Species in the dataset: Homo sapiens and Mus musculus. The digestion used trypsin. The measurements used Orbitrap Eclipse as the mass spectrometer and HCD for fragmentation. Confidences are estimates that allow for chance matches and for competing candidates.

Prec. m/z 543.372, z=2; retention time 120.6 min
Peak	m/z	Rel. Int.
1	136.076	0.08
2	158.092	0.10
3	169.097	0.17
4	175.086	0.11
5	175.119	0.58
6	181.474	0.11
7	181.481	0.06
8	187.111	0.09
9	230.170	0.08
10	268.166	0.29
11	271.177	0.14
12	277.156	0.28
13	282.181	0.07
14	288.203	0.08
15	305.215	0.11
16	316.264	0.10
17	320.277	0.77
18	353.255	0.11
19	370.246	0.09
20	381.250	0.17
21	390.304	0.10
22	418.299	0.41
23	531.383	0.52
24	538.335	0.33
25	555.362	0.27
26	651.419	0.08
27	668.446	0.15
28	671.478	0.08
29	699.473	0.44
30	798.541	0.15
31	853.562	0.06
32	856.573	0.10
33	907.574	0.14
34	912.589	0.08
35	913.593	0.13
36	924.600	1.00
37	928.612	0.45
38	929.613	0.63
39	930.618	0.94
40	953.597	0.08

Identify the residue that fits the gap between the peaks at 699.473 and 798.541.
Here the gap is 99.068, a match for valine (V) with its residue mass of 99.068.

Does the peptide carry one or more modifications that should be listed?
Yes. Modification(s): a TMTpro tag on the N-terminus.

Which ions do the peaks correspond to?
175.119 (y1+), 288.203 (y2+), 555.362 (y5+), 668.446 (y6+), 418.299 (b1+), 531.383 (b2+), 699.473 (b4+), 798.541 (b5+), 158.092 (y1-NH3+), 271.177 (y2-NH3+), 370.246 (y3-NH3+), 538.335 (y5-NH3+), 651.419 (y6-NH3+), 390.304 (a1+), 671.478 (a4+), 268.166 (PAV internal), 282.181 (LPA internal), 381.250 (LPAV internal), 305.215 (whole tag)

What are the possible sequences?
[TMTpro]-LLPAVLR (0.99)

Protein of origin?
Myotubularin-related protein 5 (SBF1, O95248, Homo sapiens), residues 585 to 591 (other genes whose proteins hold it: 1).

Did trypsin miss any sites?
No site was missed.